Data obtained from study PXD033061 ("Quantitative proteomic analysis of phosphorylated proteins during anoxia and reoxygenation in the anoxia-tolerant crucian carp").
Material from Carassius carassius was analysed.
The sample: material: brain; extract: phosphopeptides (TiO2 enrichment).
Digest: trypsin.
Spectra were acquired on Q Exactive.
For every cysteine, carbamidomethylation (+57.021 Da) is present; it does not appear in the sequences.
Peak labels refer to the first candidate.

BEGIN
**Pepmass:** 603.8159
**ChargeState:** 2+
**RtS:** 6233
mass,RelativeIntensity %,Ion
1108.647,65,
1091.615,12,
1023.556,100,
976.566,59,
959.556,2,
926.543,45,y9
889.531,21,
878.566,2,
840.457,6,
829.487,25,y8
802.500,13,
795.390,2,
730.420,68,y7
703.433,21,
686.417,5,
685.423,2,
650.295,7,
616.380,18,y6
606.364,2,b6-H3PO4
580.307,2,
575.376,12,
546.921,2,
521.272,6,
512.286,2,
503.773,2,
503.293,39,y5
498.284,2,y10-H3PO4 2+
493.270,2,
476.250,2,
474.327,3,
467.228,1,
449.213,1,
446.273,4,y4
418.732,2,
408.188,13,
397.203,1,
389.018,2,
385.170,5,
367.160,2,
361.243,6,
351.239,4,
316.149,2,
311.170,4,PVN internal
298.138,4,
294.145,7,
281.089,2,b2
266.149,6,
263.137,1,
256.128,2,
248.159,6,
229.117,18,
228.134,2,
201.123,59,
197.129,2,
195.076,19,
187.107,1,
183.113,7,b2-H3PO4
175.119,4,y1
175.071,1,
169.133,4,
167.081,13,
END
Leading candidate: IS[Phospho]PVNLGSLAR (secure)
Mods: phosphorylation on S2 | Calculated monoisotopic mass: 1205.6169 Da | Precursor error: +0.3 ppm | Bonds covered: 7 of 10 | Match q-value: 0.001
Probably co-isolated: DLSSVQTLLTK [z=2] - b2 229.117, y2 248.159, b3 316.149, y3 361.243, y4 474.327, y5 575.376, y6 703.433, y7 802.500, y8 889.531, y9 976.566